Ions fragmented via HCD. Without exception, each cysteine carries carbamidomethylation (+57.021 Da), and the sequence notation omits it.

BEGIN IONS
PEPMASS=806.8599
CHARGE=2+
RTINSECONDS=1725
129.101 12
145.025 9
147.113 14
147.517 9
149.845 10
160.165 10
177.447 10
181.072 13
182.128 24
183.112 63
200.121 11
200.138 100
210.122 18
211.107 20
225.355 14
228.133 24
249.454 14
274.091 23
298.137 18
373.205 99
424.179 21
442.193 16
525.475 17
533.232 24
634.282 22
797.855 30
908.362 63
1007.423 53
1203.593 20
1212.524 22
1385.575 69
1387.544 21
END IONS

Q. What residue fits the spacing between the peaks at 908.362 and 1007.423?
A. The spacing of 99.061 matches valine (V), whose residue mass is 99.068.

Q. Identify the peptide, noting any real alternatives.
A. QVSSGFVCNTCPEK [0.99]

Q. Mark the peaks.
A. 129.101 -> y1-H2O, 147.113 -> y1, 200.138 -> a2, 210.122 -> b2-H2O, 211.107 -> b2-NH3, 228.133 -> b2, 298.137 -> b3-NH3, 373.205 -> y3, 442.193 -> b5-NH3, 533.232 -> y4, 634.282 -> y5, 797.855 -> prec-H2O 2+, 908.362 -> y7, 1007.423 -> y8, 1385.575 -> y12

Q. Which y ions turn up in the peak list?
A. y1, y3, y4, y5, y7, y8 and y12.